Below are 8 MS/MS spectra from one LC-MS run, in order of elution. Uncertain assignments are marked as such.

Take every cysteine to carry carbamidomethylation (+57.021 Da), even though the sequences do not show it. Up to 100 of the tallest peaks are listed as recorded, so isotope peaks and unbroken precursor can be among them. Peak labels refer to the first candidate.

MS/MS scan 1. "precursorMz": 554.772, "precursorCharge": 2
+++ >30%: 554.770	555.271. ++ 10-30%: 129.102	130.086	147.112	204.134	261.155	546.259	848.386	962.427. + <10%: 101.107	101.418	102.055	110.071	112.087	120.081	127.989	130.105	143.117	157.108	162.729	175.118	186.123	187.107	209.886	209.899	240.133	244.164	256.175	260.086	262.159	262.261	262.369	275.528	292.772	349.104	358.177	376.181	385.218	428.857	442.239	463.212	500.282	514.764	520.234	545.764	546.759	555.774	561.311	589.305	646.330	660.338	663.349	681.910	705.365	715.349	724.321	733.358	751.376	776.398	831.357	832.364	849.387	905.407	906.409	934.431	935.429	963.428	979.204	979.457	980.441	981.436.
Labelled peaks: no ion series assigned
Candidate peptides: unidentified

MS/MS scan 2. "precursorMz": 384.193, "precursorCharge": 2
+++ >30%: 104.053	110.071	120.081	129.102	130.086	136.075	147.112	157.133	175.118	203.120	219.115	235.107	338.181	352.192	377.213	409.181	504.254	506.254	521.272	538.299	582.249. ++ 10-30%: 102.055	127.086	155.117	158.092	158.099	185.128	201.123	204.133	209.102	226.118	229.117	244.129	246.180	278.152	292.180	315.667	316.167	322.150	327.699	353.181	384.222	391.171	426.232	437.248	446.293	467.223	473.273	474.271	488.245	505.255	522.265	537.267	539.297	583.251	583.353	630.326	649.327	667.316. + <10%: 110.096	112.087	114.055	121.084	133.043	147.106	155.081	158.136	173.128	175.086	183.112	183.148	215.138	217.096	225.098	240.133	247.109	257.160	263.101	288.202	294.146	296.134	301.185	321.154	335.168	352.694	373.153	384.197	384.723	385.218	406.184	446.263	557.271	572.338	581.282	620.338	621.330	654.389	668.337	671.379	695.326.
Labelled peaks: no ion series assigned
Candidate peptides: none found

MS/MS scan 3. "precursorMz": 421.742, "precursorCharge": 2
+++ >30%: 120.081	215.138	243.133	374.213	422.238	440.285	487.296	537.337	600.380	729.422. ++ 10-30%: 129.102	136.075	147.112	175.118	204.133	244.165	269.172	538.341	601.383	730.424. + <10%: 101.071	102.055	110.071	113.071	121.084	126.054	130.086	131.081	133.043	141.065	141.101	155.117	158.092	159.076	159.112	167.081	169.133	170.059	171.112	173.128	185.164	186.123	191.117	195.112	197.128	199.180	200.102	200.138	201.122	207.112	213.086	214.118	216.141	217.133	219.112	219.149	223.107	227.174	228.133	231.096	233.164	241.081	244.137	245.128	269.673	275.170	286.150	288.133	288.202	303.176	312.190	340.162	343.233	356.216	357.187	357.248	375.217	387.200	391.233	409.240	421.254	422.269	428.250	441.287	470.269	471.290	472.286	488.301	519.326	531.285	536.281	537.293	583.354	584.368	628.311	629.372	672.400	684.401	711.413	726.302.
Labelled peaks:
imm(F)	120.081
imm(F) isotope	121.084
y1-H2O	129.102
y1-NH3	130.086
a2	131.081
b2-H2O	141.065
y1	147.112
b2	159.076
y5 2+	269.172
y5 2+ isotope	269.673
b3-H2O	288.133
y3	343.233
internal PPPV	391.233
y4	440.285
y4 isotope	441.287
y5	537.337
y5 isotope	538.341
y6	684.401
Candidate peptides:
* ASFPPPVK - 95%
PTMs: none; Chemical formula: C41H63N9O10; Matched intensity: 28%

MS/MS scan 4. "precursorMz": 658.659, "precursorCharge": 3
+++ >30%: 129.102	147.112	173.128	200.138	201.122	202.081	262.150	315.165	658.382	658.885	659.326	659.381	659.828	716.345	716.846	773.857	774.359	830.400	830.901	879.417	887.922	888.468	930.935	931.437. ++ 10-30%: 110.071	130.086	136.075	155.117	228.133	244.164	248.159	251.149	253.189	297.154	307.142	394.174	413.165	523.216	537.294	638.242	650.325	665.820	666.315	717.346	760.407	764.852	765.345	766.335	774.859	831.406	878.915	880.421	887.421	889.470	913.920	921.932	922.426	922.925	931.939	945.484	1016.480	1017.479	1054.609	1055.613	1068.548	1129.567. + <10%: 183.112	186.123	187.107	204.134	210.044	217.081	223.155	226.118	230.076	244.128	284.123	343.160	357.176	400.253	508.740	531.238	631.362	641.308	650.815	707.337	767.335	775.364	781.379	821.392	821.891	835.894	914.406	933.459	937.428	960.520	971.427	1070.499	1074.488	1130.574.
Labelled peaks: no ion series assigned
Candidate peptides: no peptide assigned

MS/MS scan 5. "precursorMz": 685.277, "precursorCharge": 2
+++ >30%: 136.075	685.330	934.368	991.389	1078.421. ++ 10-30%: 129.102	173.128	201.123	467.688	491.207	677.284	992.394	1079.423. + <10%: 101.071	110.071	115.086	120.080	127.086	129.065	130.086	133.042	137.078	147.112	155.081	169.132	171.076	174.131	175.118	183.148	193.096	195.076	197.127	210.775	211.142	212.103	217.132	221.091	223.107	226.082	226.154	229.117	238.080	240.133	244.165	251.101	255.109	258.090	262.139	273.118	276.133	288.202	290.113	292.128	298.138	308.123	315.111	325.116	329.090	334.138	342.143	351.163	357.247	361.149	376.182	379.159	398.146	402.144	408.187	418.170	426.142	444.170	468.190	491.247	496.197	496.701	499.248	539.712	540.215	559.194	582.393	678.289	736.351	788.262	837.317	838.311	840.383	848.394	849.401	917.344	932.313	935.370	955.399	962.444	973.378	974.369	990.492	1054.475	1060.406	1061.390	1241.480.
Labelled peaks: no ion series assigned
Candidate peptides: not identified

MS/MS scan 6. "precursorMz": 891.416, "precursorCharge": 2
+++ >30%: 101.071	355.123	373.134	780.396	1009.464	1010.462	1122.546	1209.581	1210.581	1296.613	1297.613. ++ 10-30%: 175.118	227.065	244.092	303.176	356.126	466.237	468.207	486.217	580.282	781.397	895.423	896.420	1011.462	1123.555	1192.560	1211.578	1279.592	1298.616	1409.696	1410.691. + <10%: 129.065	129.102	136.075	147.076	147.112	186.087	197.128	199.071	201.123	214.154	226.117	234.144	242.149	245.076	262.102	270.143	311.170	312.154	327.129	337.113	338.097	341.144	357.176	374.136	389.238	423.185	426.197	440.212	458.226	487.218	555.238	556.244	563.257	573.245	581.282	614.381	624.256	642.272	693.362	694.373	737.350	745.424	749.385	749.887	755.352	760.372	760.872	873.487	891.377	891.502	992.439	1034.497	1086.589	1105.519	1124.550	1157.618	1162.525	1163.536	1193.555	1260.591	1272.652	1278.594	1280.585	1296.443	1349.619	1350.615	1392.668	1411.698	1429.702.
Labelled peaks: no ion series assigned
Candidate peptides: no reliable match

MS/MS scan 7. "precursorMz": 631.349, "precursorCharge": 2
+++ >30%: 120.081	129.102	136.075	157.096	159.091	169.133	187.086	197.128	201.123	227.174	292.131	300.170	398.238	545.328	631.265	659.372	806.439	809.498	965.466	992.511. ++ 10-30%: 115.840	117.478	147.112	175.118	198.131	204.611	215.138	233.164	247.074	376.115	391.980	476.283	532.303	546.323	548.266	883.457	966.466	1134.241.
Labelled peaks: no ion series assigned
Candidate peptides: no confident match

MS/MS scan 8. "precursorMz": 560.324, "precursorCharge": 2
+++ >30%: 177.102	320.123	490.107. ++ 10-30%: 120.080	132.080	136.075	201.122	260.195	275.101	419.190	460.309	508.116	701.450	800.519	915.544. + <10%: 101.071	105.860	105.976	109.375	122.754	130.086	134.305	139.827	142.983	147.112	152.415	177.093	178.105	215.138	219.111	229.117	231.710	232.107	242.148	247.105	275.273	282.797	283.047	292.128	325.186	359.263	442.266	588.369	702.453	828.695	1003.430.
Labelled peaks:
imm(F)	120.080
y1-NH3	130.086
y1	147.112
a2	177.102
a2 isotope	178.105
a3	292.128
b3	320.123
y3	359.263
internal KALE	442.266
y7	800.519
y8	915.544
Candidate peptides:
* FGDKALELVK - 40%

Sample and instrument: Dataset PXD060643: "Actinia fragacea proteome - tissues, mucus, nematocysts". The sample analysed here came from Actinia fragacea. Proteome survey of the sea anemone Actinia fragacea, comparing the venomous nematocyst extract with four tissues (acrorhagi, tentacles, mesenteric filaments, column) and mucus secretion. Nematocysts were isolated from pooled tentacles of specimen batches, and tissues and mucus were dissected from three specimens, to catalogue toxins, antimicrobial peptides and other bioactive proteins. Experimental condition: extract: SDT buffer protein extract, trypsin digest. The digest was prepared with trypsin. Acquisition instrument: Q Exactive HF.